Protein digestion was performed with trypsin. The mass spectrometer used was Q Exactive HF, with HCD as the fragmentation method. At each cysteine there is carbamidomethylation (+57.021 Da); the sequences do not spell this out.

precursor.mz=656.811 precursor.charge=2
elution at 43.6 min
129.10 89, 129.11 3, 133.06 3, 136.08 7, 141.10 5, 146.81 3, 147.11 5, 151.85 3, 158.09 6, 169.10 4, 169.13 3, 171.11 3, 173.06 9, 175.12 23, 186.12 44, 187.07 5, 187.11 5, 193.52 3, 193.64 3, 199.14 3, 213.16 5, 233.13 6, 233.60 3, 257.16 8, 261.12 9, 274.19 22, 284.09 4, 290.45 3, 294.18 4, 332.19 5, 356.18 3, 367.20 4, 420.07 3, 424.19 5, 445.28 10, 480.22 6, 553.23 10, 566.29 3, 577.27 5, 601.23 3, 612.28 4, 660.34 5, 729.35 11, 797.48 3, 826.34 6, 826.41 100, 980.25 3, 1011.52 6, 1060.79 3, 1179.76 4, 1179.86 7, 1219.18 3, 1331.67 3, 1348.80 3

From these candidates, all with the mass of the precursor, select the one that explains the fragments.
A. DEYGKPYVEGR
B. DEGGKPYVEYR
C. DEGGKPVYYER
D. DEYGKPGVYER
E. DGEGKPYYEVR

Pick E, DGEGKPYYEVR. Matching b and y ions: 1 for A, 5 for B, 4 for C, 2 for D and 7 for E.

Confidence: high, 99%
Marked peaks:
y6 826.41
y1 175.12
y2 274.19
y5 729.35
int(PYYE) 553.23
b2 173.06
y2-NH3 257.16
imm Y 136.08
y8 1011.52
y1-NH3 158.09
int(PYY) 424.19
b3-H2O 284.09
y4 566.29